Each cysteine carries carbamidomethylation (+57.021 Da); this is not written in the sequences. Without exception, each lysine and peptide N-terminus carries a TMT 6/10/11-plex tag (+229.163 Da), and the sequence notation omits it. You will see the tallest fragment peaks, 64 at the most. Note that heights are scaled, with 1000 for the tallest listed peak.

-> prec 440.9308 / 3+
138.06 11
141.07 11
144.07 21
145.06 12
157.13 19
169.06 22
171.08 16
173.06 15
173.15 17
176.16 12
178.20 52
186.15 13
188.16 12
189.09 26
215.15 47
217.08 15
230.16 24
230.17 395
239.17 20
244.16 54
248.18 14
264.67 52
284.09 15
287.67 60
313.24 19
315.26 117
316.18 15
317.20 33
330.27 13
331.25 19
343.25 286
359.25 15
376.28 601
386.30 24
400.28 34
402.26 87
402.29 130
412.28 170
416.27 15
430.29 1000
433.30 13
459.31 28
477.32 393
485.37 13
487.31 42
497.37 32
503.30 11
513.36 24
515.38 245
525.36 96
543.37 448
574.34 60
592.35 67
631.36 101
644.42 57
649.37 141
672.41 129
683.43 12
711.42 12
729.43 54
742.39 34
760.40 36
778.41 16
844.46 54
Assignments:
m/z 145.06: int GD-CO
m/z 173.06: int GD
m/z 189.09: int DT-CO
m/z 217.08: int DT
m/z 230.16: y2-H2O^2
m/z 230.17: tag ion
m/z 239.17: y2^2
m/z 287.67: y3-H2O^2
m/z 315.26: a1
m/z 316.18: y4-H2O^2
m/z 343.25: b1
m/z 359.25: y1-NH3
m/z 376.28: y1
m/z 402.29: a2
m/z 412.28: b2-H2O
m/z 430.29: b2
m/z 459.31: y2-H2O
m/z 477.32: y2
m/z 515.38: a3
m/z 525.36: b3-H2O
m/z 543.37: b3
m/z 574.34: y3-H2O
m/z 592.35: y3
m/z 631.36: y4-H2O
m/z 644.42: a4
m/z 649.37: y4
m/z 672.41: b4
m/z 711.42: b5-H2O
m/z 729.43: b5
m/z 760.40: y5-H2O
m/z 778.41: y5
m/z 844.46: b6
Peptide call: LSLQ(deam)GDTK
Match probability: 99%
Theoretical neutral mass: 1319.7702 Da | Intensity explained: 86% | Bonds covered: 7 of 7 | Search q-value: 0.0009 | Source protein: Carboxylesterase 1F (Ces1f, Q91WU0) | Protein's organism: Mus musculus | Measured neutral mass: 1319.771 Da

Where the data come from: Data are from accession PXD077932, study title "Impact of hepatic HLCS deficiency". Derived from Mus musculus. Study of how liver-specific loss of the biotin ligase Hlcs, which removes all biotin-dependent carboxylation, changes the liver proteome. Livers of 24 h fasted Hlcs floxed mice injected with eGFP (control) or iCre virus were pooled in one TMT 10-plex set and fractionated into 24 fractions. Sample details: run type: fraction series; material: liver; genotype: Hlcs floxed; time: 24 h fasted; tmt mix: eGFP-injected control and iCre-injected Hlcs liver knockout; fraction: 4. Proteins were proteolysed with trypsin. Recorded with HCD fragmentation (instrument: Orbitrap Fusion Lumos).